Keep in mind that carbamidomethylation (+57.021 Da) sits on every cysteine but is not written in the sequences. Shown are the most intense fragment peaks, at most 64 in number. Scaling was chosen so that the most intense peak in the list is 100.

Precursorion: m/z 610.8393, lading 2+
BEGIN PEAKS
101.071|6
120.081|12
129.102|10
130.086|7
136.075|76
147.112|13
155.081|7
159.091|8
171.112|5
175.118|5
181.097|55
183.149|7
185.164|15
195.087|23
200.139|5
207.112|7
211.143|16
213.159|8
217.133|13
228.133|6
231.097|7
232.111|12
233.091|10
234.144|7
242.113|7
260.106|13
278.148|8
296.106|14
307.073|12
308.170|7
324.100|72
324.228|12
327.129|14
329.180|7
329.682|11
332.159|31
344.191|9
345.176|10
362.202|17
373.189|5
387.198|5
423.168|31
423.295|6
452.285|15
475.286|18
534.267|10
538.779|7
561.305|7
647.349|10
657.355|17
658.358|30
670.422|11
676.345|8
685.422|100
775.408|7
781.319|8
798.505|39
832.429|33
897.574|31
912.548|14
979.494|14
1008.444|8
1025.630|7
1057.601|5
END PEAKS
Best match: YCVLPLIQSK
Confidence: 99%
Alternative assignments: none in contention
PTMs: only the fixed ones; Chemical formula: C56H93N13O15S; Theoretical neutral mass: 1219.6635 Da; Bond coverage: 8 of 9; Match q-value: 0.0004; Protein: Aspartate--tRNA ligase, cytoplasmic (LOC116299569, A0A6P8IAA1); Precursor neutral mass: 1219.664 Da; Residues the ladder does not order: P5-L6
Marked peaks: {"147.112": "y1", "234.144": "y2", "362.202": "y3", "475.286": "y4", "685.422": "y6", "798.505": "y7", "897.574": "y8", "1057.601": "y9", "324.100": "b2", "423.168": "b3", "129.102": "y1-H2O", "130.086": "y1-NH3", "344.191": "y3-H2O", "345.176": "y3-NH3", "296.106": "a2", "183.149": "internal LP-CO", "185.164": "internal VL-CO", "211.143": "internal LP", "213.159": "internal VL", "232.111": "internal CV-CO", "260.106": "internal CV", "324.228": "internal LPL", "329.180": "internal IQS", "373.189": "internal CVL", "423.295": "internal VLPL", "452.285": "internal PLIQ", "101.071": "immonium Q", "136.075": "immonium Y"}

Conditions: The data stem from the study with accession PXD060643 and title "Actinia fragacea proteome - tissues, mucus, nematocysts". Source species: Actinia fragacea. The sample: material: nematocysts; extract: SDT buffer protein extract, trypsin digest. The sample was digested using trypsin. The spectra were recorded on Q Exactive HF.